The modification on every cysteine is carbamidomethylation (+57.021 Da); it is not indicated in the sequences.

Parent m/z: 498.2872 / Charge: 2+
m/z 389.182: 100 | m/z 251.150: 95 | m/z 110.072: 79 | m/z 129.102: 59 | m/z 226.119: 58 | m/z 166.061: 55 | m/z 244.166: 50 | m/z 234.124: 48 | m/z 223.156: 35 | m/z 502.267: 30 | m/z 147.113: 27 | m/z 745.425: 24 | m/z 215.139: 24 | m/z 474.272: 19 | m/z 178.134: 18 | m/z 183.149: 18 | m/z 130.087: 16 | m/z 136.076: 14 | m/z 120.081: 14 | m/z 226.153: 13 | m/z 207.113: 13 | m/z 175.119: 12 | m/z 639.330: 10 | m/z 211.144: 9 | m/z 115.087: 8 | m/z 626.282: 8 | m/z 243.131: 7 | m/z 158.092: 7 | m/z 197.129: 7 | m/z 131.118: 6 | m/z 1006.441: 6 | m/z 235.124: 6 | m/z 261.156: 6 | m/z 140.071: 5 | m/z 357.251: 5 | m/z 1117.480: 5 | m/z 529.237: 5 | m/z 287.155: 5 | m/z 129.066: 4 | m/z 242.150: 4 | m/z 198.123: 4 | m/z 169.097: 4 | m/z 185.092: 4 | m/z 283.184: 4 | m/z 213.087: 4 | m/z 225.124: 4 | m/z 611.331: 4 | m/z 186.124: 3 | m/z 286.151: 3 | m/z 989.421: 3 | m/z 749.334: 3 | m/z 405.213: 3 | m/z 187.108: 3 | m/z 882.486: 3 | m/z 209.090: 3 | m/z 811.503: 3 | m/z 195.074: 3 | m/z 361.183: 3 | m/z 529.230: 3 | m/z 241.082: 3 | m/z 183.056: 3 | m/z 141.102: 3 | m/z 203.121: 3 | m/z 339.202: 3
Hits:
  LHPQYIPK 0.99
PTMs: none
Monoisotopic mass: 994.5600 Da
Bond coverage: 5 of 7
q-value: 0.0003
Measured neutral mass: 994.560 Da
Stretches of unproven order: P3-Y5
Labelled peaks: 389.182 int. PQY | 251.150 b2 | 110.072 imm H | 129.102 y1-18 | 244.166 y2 | 223.156 a2 | 502.267 int. PQYI | 147.113 y1 | 745.425 y6 | 130.087 y1-17 | 136.076 imm Y | 226.153 y2-18 | 639.330 b5 | 357.251 y3 | 611.331 a5 | 405.213 int. QYI | 882.486 y7

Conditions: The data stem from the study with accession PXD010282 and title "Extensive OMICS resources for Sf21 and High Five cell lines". Species in the dataset: Spodoptera frugiperda and Trichoplusia ni. Sample details: strain: Sf21; material: cells; extract: tryptic peptides, high pH reversed-phase prefractionated; method: MaxQuant Andromeda peak list, HCD FTMS. Proteolysis was carried out with trypsin. Fragment peaks have been charge-reduced to 1+ wherever their charge could be determined.